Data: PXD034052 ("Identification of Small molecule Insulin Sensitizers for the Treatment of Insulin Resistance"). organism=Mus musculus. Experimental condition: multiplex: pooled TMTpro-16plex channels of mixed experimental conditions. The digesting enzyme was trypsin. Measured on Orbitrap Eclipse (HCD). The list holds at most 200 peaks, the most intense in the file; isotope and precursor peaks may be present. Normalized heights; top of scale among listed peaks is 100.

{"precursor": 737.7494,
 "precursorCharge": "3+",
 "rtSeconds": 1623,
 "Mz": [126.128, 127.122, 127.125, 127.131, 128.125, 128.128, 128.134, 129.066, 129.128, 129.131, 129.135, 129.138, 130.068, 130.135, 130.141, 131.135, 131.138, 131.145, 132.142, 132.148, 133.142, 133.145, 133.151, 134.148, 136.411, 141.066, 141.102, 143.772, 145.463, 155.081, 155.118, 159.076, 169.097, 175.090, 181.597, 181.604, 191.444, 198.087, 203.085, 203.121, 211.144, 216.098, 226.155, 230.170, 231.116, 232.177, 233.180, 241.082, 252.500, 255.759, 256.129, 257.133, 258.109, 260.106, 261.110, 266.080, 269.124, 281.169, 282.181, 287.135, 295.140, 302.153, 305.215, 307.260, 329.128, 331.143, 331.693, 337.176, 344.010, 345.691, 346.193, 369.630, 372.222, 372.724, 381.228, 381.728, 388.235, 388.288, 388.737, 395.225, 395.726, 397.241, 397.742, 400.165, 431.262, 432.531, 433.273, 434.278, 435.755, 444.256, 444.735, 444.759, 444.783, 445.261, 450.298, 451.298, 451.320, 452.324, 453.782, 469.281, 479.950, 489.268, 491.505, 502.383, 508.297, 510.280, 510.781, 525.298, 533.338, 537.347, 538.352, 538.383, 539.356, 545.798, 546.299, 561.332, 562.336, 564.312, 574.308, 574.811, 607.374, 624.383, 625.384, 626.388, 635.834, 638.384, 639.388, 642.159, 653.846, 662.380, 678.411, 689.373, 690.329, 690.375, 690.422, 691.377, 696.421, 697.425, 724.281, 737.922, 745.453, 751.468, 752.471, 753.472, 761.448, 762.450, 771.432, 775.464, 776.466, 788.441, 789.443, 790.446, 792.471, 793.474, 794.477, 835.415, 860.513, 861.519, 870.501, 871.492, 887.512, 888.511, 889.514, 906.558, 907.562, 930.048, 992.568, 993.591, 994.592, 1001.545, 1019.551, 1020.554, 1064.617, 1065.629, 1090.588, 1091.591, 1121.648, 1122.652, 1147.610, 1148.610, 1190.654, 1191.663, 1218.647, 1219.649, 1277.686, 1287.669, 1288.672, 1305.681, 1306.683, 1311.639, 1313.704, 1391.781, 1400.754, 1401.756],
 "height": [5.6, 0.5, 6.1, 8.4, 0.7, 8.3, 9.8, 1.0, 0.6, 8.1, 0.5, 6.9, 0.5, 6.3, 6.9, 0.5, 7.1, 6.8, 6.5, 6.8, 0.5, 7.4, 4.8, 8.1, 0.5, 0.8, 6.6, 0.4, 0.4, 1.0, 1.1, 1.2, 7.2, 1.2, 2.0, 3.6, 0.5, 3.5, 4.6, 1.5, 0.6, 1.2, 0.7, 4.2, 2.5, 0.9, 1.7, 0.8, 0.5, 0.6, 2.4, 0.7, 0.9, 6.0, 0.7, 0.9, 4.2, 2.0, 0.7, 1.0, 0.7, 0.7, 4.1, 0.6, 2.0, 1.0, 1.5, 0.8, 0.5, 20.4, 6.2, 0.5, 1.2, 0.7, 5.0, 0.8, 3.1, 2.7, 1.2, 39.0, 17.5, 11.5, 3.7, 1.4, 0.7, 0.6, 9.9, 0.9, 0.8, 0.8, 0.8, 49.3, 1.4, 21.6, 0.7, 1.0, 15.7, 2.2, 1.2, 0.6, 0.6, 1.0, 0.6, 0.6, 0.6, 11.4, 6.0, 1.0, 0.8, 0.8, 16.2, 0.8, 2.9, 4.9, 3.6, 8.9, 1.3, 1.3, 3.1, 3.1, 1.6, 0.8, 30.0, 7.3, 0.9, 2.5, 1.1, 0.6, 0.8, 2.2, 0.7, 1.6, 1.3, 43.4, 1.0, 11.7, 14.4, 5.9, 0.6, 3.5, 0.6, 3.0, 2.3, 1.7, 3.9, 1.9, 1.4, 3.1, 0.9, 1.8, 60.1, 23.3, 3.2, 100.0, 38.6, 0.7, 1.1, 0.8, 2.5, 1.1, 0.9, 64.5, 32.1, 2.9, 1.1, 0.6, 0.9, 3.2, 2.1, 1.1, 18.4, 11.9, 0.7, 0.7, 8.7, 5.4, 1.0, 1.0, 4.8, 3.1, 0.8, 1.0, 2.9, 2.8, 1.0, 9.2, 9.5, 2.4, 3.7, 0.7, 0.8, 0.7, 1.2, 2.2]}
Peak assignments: y1 451.320; y2 538.352; y3 625.384; y4 696.421; y5 793.474; y5(2+) 397.241; y6 906.558; y6(2+) 453.782; y7 993.591; y8 1064.617; y9 1121.648; b1 433.273; b2 561.332; b3 690.375; b4 789.443; b5 888.511; b6 1019.551; b7 1090.588; b8 1147.610; b9 1218.647; b10 1305.681; y3-H2O 607.374; y4-H2O 678.411; y5-H2O 775.464; y5-H2O(2+) 388.235; b4-H2O 771.432; b5-H2O 870.501; b5-NH3 871.492; b6-H2O 1001.545; b10-H2O 1287.669; b11-H2O 1400.754; a2 533.338; a4 761.448; a5 860.513; a9 1190.654; a10 1277.686; internal AG 129.066; internal AS-H2O 141.066; internal PA-CO 141.102; internal AS 159.076; internal PA 169.097; internal MA-CO 175.090; internal GAS-H2O 198.087; internal MA 203.085; internal VM-CO 203.121; internal LP 211.144; internal GAS 216.098; internal VM 231.116; internal PAS 256.129; internal QE 258.109; internal MAG 260.106; internal LPA 282.181; internal AGAS 287.135; internal VMA 302.153; internal MAGA 331.143; cleaved tag 305.215; tag reporter 126.128; tag reporter 127.122; tag reporter 127.125; tag reporter 127.131; tag reporter 128.125; tag reporter 128.128; tag reporter 128.134; tag reporter 129.128; tag reporter 129.131; tag reporter 129.135; tag reporter 129.138; tag reporter 130.135; tag reporter 130.141; tag reporter 131.135; tag reporter 131.138; tag reporter 131.145; tag reporter 132.142; tag reporter 132.148; tag reporter 133.142; tag reporter 133.145; tag reporter 133.151; tag reporter 134.148; internal PAS iso1 257.133; internal MAG iso1 261.110; y5-H2O(2+) iso1 388.737; y5(2+) iso1 397.742; b1 iso1 434.278; y1 iso1 452.324; y2 iso1 539.356; b2 iso1 562.336; y3 iso1 626.388; b3 iso1 691.377; y4 iso1 697.425; a4 iso1 762.450; y5-H2O iso1 776.466; b4 iso1 790.446; y5 iso1 794.477; a5 iso1 861.519; b5 iso1 889.514; y6 iso1 907.562; y7 iso1 994.592; b6 iso1 1020.554; y8 iso1 1065.629; b7 iso1 1091.591; y9 iso1 1122.652; b8 iso1 1148.610; a9 iso1 1191.663; b9 iso1 1219.649; b10-H2O iso1 1288.672; b10 iso1 1306.683
Assignment: (tmtpro)-QQEVVMAGASLPASSK(tmtpro)
Match confidence: 99%
Formula: C83[13C]14H165N21[15N]4O30S; Calculated monoisotopic mass: 2210.2226 Da; Error: +1.7 ppm; Intensity explained: 74%; Backbone bonds with an ion: 15 of 15; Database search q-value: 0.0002; Protein match: Golgi resident protein GCP60 (Acbd3, Q8BMP6); Neutral mass: 2210.226 Da; Stretches of unproven order: none